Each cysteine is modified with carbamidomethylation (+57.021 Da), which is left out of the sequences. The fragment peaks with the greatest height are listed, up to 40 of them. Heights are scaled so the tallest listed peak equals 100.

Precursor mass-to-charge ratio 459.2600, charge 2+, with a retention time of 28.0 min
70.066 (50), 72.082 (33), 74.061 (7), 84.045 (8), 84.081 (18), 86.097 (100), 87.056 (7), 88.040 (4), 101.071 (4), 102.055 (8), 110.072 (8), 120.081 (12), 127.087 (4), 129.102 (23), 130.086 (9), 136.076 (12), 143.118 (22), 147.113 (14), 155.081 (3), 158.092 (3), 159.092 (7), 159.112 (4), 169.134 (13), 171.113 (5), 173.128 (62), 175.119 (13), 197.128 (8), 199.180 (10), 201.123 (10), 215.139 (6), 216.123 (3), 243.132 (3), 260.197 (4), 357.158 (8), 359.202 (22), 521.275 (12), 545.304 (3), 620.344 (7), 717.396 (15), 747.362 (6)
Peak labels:
- Imm-P, 70.066
- Imm-V, 72.082
- Imm-T, 74.061
- Imm-K-17, 84.081
- Imm-L/I, 86.097
- y1-18, 129.102
- y1-17, 130.086
- y1, 147.113
- int PV-28, 169.134
- a2, 173.128
- int PV, 197.128
- b2, 201.123
- int TL, 215.139
- y2, 260.197
- int PVC, 357.158
- y6^2, 359.202
- y4, 521.275
- y5, 620.344
- y6, 717.396
Match: SIPVCTLK
Probability correct: 99%
Alternatives: none
PTMs: only the fixed ones
Molecular formula: C40H72N10O12S
Theoretical neutral mass: 916.5052 Da
Mass error: +0.3 ppm
Bonds covered: 5 of 7
Protein match: E1 ubiquitin-activating enzyme (hUba1, B7G3Z1)
Location: 610-617
Order not fixed by the main ion series: S1-I2, C5-T6

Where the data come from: Material from Phaeodactylum tricornutum was analysed. The sample: material: cells. Enzyme: trypsin. Run on Q Exactive Plus.